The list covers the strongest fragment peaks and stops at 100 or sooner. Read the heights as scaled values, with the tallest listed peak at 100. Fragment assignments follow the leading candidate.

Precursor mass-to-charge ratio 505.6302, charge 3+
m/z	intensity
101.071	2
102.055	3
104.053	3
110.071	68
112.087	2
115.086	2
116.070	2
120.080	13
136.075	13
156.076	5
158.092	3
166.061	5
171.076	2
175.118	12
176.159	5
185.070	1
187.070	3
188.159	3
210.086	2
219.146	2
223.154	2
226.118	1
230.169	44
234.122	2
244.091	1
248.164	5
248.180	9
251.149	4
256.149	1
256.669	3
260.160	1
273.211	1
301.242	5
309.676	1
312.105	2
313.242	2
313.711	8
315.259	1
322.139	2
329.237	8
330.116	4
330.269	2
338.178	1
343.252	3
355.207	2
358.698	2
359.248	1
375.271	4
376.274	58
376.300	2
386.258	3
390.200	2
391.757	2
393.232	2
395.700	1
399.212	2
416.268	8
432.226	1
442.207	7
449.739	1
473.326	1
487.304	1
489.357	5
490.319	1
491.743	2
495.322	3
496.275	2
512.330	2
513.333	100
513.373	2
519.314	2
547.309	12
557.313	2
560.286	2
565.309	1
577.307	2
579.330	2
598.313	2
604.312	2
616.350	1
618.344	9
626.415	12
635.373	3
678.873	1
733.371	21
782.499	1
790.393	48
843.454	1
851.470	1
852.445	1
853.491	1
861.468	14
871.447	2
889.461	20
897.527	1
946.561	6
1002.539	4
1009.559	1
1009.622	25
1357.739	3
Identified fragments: y(2) 513.33, immonium H 110.07, y(1) 376.27, b(6) 790.39, cleaved tag 230.17, b(5) 733.37, b(7) 889.46, a(7) 861.47, b(3) 547.31, y(3) 626.42, b(4) 618.34, y(3)^2 313.71, b(1) 329.24, b(2) 416.27, a(1) 301.24, int. IH 251.15, b(8) 1002.54, y(2)-H2O 495.32, int. AN[Deamidated] 187.07, immonium M 104.05, int. IH-CO 223.15, y(5)^2 391.76, a(3) 519.31, b(7)-H2O 871.45, y(6) 897.53, y(5) 782.50, y(1)-NH3 359.25, int. AN[Deamidated]G 244.09
Proposed peptides:
1. [TMT6plex]-VSMAN[Deamidated]GVIHK[TMT6plex] [0.99]
Mods: a TMT 6/10/11-plex tag on the N-terminus, deamidation on N5 and a TMT 6/10/11-plex tag on K10 | Formula: C61[13C]8H117N15[15N]2O18S | Bonds covered: 9 of 9 | From protein: Isoleucine--tRNA ligase, cytoplasmic (NEMVEDRAFT_v1g168885, A7SCA3) | Protein's organism: Nematostella vectensis | Precursor neutral mass: 1513.869 Da | Residues the ladder does not order: none

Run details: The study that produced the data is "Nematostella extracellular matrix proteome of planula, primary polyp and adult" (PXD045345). The biological material was derived from Nematostella vectensis. Recorded for this sample: material: decellularized mesoglea (extracellular matrix). The peptides result from digestion with trypsin. Measured on Q Exactive.